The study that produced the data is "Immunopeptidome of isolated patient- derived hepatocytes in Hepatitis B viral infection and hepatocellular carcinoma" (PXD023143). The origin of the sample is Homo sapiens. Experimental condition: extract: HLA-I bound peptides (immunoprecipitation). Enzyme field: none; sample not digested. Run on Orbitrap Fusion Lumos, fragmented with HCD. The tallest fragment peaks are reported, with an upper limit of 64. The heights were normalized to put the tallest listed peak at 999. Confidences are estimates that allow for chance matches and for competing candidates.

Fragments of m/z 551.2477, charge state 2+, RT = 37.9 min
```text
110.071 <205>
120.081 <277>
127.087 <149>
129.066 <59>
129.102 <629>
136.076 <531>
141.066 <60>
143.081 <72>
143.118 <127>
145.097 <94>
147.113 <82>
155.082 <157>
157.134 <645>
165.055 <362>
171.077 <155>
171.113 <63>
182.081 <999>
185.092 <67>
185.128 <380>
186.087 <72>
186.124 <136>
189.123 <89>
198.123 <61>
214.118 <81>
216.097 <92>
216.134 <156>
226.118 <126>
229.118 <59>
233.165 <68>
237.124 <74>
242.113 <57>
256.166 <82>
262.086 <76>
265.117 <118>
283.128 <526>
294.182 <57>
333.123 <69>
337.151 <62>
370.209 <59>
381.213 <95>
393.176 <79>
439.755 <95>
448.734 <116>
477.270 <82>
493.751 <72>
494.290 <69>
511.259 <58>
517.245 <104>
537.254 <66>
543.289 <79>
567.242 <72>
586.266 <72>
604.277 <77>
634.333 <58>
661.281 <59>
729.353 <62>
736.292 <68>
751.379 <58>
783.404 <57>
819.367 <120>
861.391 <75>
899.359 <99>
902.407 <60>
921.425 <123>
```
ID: ALANM(+15.99)SSQTY
Estimated probability: 0.99
Not ruled out: none
Modifications: oxidation on M5; Precursor error: +0.0 ppm; Share of listed intensity explained: 47%; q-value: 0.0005; Protein match: Antiviral innate immune response effector IFIT1 (IFIT1, P09914); Residues: 243-252; Protein's organism: Homo sapiens; Order not shown by the fragments: A1-L2, S7-Q8
Peak annotations:
182.081  y1
157.134  a2
136.076  immonium Y
283.128  y2
185.128  b2
819.367  b8
265.117  y2-H2O
517.245  b5
899.359  y8-H2O
216.097  int. SQ
256.166  b3
393.176  y3-H2O
604.277  b6
262.086  int. NM(+15.99)
186.087  int. AN
567.242  y5-H2O
586.266  b6-H2O
333.123  int. ANM(+15.99)
902.407  b9-H2O
370.209  b4